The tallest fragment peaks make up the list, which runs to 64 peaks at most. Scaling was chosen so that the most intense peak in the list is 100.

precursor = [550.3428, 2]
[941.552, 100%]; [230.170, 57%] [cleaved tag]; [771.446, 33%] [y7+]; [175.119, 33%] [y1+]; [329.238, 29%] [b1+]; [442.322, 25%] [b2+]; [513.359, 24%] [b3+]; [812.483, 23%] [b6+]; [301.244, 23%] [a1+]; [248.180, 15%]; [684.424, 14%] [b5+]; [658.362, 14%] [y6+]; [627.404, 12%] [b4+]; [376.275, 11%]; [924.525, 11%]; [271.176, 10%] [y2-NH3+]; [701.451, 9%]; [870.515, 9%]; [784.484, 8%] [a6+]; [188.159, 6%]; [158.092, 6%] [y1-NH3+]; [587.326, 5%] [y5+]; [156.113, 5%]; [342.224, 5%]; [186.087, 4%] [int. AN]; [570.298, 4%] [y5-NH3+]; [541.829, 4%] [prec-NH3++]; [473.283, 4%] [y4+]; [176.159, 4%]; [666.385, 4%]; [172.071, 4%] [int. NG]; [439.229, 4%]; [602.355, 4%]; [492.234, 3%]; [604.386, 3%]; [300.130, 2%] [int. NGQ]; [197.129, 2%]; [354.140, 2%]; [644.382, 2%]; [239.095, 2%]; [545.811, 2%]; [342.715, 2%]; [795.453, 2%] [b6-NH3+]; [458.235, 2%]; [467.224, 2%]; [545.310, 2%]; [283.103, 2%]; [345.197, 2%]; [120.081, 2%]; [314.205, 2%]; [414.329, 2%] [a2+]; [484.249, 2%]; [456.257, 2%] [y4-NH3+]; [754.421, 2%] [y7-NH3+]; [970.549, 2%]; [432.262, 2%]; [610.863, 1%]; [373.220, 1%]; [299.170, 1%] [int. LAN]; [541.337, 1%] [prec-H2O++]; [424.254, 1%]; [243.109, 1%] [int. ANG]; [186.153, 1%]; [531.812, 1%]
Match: (tmt)-VLANGQIR
P(correct): 99%
Modified residues: a TMT 6/10/11-plex tag on the N-terminus; Formula: C45[13C]4H87N14[15N]O13; Calculated mass: 1098.6712 Da; Explained intensity: 60%; Bonds covered: 7 of 7; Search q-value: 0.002; Species: Homo sapiens; Precursor neutral mass: 1098.671 Da; Specificity: one end was not made by the enzyme

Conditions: The biological material was derived from Homo sapiens. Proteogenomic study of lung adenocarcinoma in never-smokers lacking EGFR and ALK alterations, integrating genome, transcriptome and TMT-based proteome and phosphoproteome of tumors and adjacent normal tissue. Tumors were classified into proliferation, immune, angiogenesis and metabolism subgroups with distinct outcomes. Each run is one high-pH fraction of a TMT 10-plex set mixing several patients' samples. The sample: material: lung tissue; clinical group: never-smoker lung adenocarcinoma without EGFR or ALK alteration; extract: tryptic peptides, high-pH reversed-phase fraction, global proteome; fraction: 7. Digestion was done with trypsin. Acquisition: HCD on Q Exactive.